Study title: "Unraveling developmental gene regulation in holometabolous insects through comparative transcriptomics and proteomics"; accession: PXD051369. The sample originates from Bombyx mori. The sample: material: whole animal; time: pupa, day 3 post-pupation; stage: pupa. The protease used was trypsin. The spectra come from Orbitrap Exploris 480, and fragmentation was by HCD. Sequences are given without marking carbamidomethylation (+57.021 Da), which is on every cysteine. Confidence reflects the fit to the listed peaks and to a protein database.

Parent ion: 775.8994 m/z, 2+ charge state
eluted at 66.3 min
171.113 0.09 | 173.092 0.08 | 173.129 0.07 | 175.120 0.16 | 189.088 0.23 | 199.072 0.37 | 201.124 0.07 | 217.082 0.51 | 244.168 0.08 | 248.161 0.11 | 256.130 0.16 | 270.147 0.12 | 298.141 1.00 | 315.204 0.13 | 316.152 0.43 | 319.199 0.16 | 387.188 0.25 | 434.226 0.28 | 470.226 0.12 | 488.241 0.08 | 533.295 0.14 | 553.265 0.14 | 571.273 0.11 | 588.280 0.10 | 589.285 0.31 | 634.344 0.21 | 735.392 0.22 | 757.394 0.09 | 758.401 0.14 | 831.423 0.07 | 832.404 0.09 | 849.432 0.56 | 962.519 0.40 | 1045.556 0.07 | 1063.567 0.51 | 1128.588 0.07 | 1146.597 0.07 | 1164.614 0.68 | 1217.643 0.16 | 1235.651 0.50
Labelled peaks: 171.113 = VA internal; 173.092 = AT internal; 173.129 = TV-CO internal; 189.088 = a2; 199.072 = b2-H2O; 201.124 = TV internal; 217.082 = b2; 248.161 = y2; 298.141 = b3-H2O; 316.152 = b3; 319.199 = y3; 387.188 = b4; 434.226 = y4; 470.226 = b5-H2O; 488.241 = b5; 533.295 = y5; 571.273 = b6-H2O; 589.285 = b6; 634.344 = y6; 735.392 = y7; 831.423 = y8-H2O; 832.404 = y8-NH3; 849.432 = y8; 962.519 = y9; 1045.556 = y10-H2O; 1063.567 = y10; 1146.597 = y11-H2O; 1164.614 = y11; 1217.643 = y12-H2O; 1235.651 = y12
Best hit: DTVATTLNTTVDATK
Confidence in the match: 99%
Elemental formula: C64H111N17O27; Calculated mass: 1549.7835 Da; Share of listed intensity explained: 87%; Bonds covered: 12 of 14; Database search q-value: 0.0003; Observed mass: 1549.784 Da; Stretches of unproven order: D1-T2, T14-K15